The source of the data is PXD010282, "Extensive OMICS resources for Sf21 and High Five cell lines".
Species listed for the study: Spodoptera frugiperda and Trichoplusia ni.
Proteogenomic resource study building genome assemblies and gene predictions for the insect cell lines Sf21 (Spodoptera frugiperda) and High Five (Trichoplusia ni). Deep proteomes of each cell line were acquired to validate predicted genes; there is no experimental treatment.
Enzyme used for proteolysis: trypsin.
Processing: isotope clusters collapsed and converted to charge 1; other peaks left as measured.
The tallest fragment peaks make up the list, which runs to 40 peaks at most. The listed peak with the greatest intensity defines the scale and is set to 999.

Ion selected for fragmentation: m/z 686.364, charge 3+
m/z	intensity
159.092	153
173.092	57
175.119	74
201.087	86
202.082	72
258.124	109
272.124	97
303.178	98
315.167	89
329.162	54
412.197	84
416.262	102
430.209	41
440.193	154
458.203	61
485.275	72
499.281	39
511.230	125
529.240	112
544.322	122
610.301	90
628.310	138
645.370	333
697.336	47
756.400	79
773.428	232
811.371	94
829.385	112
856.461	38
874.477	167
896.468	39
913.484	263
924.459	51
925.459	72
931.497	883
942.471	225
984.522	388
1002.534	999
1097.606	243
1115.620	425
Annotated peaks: y1 = 175.119 | y2 = 303.178 | y3 = 416.262 | y4 = 544.322 | y5 = 645.370 | y6 = 773.428 | y7 = 874.477 | y8 = 931.497 | y9 = 1002.534 | y10 = 1115.620 | b2 = 201.087 | b3 = 272.124 | b4 = 458.203 | b5 = 529.240 | b6 = 628.310 | b8 = 829.385 | b9 = 942.471 | y6-17 = 756.400 | y7-18 = 856.461 | y8-18 = 913.484 | y9-18 = 984.522 | y10-18 = 1097.606 | b4-18 = 440.193 | b5-18 = 511.230 | b6-18 = 610.301 | b7-18 = 697.336 | b8-18 = 811.371 | b9-18 = 924.459 | a2 = 173.092 | a4 = 430.209 | internal SN = 202.082 | internal AW = 258.124 | internal SNI = 315.167 | internal AAW = 329.162 | Imm-W = 159.092
Candidates: {"EAAWAVSNILAGTQTQIQR": "firm"}
Modified residues: none; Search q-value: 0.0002; From protein: Importin subunit alpha (LOC113498599, A0A7E5W2I6); Residues: 346-364; Species: Trichoplusia ni; Measured neutral mass: 2056.070 Da